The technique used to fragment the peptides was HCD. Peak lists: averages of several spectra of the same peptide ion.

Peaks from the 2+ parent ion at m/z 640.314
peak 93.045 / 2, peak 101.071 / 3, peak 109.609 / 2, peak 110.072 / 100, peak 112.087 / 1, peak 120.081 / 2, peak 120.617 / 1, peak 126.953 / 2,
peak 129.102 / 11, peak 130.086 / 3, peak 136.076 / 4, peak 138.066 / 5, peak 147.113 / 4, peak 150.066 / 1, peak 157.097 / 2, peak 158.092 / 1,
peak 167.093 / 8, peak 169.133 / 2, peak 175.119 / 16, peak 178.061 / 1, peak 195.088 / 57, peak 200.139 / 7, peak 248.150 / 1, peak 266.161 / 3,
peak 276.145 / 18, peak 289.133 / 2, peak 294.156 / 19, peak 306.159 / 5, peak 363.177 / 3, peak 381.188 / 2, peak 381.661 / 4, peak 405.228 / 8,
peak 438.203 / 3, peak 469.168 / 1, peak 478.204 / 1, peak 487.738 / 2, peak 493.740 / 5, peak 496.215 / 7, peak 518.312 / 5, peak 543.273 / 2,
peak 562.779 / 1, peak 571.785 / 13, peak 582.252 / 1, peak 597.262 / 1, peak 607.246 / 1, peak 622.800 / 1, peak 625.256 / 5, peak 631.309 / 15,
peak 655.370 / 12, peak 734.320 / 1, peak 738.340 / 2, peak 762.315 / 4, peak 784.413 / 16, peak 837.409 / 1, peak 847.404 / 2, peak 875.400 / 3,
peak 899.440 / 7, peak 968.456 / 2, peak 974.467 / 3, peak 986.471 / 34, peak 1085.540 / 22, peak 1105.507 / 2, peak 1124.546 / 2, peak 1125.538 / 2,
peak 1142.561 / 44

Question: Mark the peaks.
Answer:
immonium H 110.072
immonium R-NH3 112.087
internal-GV-CO 129.102
internal-GV 157.097
y1-NH3 158.092
a2 167.093
y1 175.119
b2 195.088
a3 266.161
b3-H2O 276.145
y2-NH3 289.133
b3 294.156
y2 306.159
b4-H2O 363.177
b4 381.188
b7++ 381.661
y3 405.228
b8++ 438.203
internal-SDEH 469.168
b5-H2O 478.204
b9++ 487.738
y8++ 493.740
b5 496.215
y4 518.312
y9++ 543.273
y10-H2O++ 562.779
y10++ 571.785
a6 597.262
b6-H2O 607.246
b6 625.256
precursor-H2O++ 631.309
y5 655.370
a7 734.320
b7 762.315
y6 784.413
a8 847.404
b8 875.400
y7 899.440
y8-H2O 968.456
b9 974.467
y8 986.471
y9 1085.540
b10 1105.507
y10-H2O 1124.546
y10-NH3 1125.538
y10 1142.561

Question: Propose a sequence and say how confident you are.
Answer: HGVSDEHIVMR
Confidence: 99%

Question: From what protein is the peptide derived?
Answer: Sulfite reductase [NADPH] hemoprotein beta-component (cysI, P17846), residues 465 to 475.